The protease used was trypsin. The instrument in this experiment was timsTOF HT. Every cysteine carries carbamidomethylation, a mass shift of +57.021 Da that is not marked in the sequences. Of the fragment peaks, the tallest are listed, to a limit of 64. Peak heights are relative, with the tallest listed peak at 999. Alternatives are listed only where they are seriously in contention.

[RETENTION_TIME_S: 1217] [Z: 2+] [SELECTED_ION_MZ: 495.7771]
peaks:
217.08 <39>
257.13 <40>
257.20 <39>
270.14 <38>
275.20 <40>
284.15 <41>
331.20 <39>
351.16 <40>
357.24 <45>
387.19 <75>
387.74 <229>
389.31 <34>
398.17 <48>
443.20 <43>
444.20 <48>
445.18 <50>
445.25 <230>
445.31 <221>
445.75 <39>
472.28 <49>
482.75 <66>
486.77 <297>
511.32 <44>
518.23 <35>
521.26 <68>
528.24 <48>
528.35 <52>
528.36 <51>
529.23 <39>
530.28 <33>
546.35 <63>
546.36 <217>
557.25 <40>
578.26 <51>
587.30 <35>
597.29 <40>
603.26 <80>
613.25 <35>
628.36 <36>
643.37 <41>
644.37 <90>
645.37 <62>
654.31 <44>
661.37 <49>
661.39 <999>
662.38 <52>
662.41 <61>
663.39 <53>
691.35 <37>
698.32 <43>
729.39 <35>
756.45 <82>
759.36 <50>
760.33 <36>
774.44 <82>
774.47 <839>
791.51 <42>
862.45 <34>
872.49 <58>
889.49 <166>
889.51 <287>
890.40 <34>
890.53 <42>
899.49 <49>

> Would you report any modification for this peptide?
Modifications to report: none.

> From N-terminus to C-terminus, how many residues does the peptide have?
9 residues.

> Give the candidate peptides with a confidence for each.
TDLDTGLKK
Assignment confidence: 0.99

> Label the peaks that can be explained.
275.20 = y2+, 445.31 = y4+, 546.36 = y5+, 661.39 = y6+, 331.20 = y6++, 774.47 = y7+, 387.74 = y7++, 889.49 = y8+, 445.25 = y8++, 217.08 = b2+, 603.26 = b6+, 257.20 = y2-H2O+, 528.35 = y5-H2O+, 643.37 = y6-H2O+, 756.45 = y7-H2O+, 528.24 = b5-H2O+, 486.77 = prec-H2O++, 387.19 = internal LDTG

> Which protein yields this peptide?
GDP-L-fucose synthase (NEF87_003990, A0ABY6HWA6), residues 335 to 343.

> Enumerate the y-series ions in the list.
y2, y4, y5, y6, y7 and y8.

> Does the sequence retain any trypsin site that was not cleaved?
No cut occurred after K8, so the count is 1.

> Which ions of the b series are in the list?
b2 and b6.